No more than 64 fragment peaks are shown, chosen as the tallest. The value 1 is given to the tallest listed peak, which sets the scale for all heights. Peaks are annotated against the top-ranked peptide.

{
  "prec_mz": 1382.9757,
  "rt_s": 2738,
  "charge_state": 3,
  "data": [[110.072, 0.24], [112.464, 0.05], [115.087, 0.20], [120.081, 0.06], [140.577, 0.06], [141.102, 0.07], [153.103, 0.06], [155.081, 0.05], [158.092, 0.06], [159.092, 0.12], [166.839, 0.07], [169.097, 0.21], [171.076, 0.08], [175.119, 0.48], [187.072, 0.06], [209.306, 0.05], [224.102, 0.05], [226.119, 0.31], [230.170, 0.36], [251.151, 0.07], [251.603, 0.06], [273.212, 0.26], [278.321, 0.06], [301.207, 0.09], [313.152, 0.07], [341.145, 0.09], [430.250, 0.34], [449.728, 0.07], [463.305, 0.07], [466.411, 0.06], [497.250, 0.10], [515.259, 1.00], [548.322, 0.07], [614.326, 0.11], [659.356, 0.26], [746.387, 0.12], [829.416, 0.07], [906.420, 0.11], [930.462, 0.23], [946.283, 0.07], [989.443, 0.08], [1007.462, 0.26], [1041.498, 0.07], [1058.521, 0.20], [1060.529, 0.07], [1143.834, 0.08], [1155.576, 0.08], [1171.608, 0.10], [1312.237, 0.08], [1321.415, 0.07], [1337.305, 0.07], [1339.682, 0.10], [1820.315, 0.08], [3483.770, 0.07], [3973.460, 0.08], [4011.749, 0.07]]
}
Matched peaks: y1 +R (175.119); y5 (515.259); y6 +V (614.326); y8 +SQ (829.416); y9 +T (930.462); y10 +Q (1058.521); y11 +L (1171.608); b1 +[TMT6plex]-A (301.207); b2 +E (430.250); b4 +TQ (659.356); b5 +S (746.387); b6 +C[Carbamidomethyl] (906.420); b7 +T (1007.462); y1-17 (158.092); y5-18 (497.250); y10-17 (1041.498); a1 (273.212); int(PA-28) (141.102); int(GP) (155.081); int(PA) (169.097); int(EG) (187.072); int(PQ) (226.119); int(HL) (251.151); int(PQS) (313.152); int(PAGD) (341.145); H immonium (110.072); F immonium (120.081); W immonium (159.092); cleaved tag (230.170)
Match: [TMT6plex]-AETQSC[Carbamidomethyl]TWM[Oxidation]FGPQSLNPAEGSGEQHLQTSQVPAGDR (90%)
Theoretical neutral mass: 4145.9010 Da; Precursor mass error: +1.0 ppm; Explained intensity: 73%; Backbone bonds with an ion: 13 of 35; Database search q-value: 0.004; Protein's organism: Mus musculus; Observed mass: 4145.905 Da

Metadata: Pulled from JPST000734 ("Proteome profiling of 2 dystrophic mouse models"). The sample was sourced from Mus musculus. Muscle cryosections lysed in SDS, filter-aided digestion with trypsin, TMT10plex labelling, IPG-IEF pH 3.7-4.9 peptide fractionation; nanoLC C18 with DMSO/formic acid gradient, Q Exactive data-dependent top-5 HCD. The sample: strain: C57BL/6 background; material: tibialis anterior muscle; health: mixed: healthy and Duchenne muscular dystrophy models; time: 80 weeks of age; multiplexed genotypes: wild type, mdx, mdx52 (3 mice each); fraction: IEF fraction 37. Digested with trypsin. Setup: Q Exactive, HCD.